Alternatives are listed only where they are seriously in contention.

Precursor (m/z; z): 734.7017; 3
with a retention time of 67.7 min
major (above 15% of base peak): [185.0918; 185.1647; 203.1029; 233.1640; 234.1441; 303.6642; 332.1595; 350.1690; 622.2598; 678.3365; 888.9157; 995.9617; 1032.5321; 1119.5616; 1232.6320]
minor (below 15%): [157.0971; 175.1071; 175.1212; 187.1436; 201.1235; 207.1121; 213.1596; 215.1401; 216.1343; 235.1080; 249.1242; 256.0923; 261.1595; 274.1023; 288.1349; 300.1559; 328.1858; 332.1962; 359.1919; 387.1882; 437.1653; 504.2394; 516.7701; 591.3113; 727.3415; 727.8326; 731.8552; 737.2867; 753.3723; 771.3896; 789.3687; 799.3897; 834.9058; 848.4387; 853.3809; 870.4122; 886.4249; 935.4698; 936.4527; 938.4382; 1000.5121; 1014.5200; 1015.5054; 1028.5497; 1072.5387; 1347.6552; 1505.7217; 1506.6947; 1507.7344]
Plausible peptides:
1) TTFIAYGTDLSPSGLSKNDSK (prob. 99%)
Mods: none | Molecular formula: C96H152N24O35 | Theoretical neutral mass: 2201.0852 Da | Backbone bonds with an ion: 14 of 20 | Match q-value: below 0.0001 | Precursor neutral mass: 2201.083 Da
Fragment assignments: y2 = 234.14, y5 = 591.31, y6 = 678.34, y8 = 848.44, y9 = 935.47, y10 = 1032.53, y10++ = 516.77, y11 = 1119.56, y12 = 1232.63, y13 = 1347.66, y15 = 1505.72, y15++ = 753.37, y16++ = 834.91, y17++ = 870.41, y19++ = 1000.51, b2 = 203.10, b3 = 350.17, y2-H2O = 216.13, y10-H2O = 1014.52, y10-NH3 = 1015.51, b2-H2O = 185.09, b3-H2O = 332.16, a2 = 175.11, LS internal = 201.12, AY-CO internal = 207.11, FI-CO internal = 233.16, AY internal = 235.11, TF internal = 249.12, GTD-H2O internal = 256.09, FI internal = 261.16, GTD internal = 274.10, FIA internal = 332.20, GTDL internal = 387.19, YGTD internal = 437.17

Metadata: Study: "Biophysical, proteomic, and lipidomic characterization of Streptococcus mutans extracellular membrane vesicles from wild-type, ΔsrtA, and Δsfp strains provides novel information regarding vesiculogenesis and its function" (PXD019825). Biological source: Streptococcus mutans serotype C. The sample: material: cytoplasmic membrane; medium: Terleckyj defined medium; genotype: wild type. Protease used: trypsin. These spectra were measured on Q Exactive HF.